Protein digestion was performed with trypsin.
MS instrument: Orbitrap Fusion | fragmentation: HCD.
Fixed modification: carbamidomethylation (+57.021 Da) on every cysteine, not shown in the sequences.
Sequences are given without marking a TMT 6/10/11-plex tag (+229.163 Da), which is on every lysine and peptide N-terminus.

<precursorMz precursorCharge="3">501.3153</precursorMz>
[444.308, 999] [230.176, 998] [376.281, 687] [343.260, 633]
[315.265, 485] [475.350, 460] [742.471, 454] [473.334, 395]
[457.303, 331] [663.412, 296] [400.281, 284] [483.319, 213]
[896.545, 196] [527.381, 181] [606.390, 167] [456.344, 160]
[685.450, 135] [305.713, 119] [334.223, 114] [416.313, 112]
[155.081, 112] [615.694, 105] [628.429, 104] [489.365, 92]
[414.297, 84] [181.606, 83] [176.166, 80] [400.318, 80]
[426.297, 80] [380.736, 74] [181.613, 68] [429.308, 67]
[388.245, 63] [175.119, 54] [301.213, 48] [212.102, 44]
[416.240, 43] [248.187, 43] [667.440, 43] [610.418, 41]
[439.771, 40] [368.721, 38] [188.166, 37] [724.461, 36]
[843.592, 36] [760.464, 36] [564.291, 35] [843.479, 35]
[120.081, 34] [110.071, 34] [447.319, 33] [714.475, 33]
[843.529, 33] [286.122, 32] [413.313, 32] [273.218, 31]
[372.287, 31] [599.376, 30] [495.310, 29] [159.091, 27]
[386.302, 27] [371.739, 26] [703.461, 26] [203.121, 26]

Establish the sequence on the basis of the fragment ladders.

The uncharged mass of the precursor at m/z 501.3153 (3+) is 1500.924 Da.

y series read C-terminus first; origin at water plus a proton (19.018):
y1 376.281: +357.263 = K(+229.16)
y2 475.350: +99.069 = V
y3 606.390: +131.040 = M
y4 663.412: +57.022 = G
y5 760.464: +97.052 = P
Final y -> MH+: 741.47 = unidentified residues

b-ion series, N-terminus onward, starting at 1.007 (a proton):
b1 343.260: +342.253 = L/I with the terminal +229.16
b2 456.344: +113.084 = L/I
b3 527.381: +71.037 = A
b4 628.429: +101.048 = T
b5 685.450: +57.021 = G
b6 742.471: +57.021 = G
b8 896.545: +154.074 = a gap, perhaps G + P
From the last b ion to the whole peptide (MH+, less water): 587.38 = unidentified residues

Matched peptide: ILATGGPGMVK. Calculated mass: 1500.910 Da. The ladders do not distinguish L from I.

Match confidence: near certain
Assigned peaks: 376.281 [y1] | 475.350 [y2] | 606.390 [y3] | 663.412 [y4] | 760.464 [y5] | 380.736 [y5++] | 343.260 [b1] | 456.344 [b2] | 527.381 [b3] | 628.429 [b4] | 685.450 [b5] | 742.471 [b6] | 896.545 [b8] | 610.418 [b4-H2O] | 667.440 [b5-H2O] | 724.461 [b6-H2O] | 315.265 [a1] | 714.475 [a6] | 495.310 [p-H2O+++] | 155.081 [GP internal]